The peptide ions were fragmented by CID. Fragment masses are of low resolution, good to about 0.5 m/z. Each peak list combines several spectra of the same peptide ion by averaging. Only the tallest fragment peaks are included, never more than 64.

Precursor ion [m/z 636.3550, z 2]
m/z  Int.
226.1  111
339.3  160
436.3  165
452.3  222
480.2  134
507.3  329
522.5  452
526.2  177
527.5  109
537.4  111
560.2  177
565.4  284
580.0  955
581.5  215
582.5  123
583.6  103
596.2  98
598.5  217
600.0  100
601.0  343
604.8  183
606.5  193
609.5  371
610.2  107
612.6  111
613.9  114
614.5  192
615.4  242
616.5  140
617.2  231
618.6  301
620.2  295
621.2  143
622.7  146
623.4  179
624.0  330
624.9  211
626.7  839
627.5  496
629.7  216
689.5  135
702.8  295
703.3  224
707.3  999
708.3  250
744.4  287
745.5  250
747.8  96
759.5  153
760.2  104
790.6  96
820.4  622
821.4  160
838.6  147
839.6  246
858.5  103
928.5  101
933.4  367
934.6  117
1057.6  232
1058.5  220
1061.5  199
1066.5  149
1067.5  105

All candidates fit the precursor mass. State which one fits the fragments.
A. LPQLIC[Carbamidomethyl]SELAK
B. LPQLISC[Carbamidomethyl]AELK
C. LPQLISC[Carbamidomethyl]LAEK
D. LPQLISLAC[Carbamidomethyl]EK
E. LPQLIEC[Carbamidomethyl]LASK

The peptide is LPQLISLAC[Carbamidomethyl]EK (D).

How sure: 0.99
Marked peaks:
| m/z | ion |
|---|---|
| 339.3 | b3 |
| 436.3 | y3 |
| 452.3 | b4 |
| 507.3 | y4 |
| 537.4 | a5 |
| 565.4 | b5 |
| 580.0 | y10 2+ |
| 620.2 | y5 |
| 621.2 | y5 13C |
| 707.3 | y6 |
| 708.3 | y6 13C |
| 820.4 | y7 |
| 821.4 | y7 13C |
| 933.4 | y8 |
| 934.6 | y8 13C |
| 1061.5 | y9 |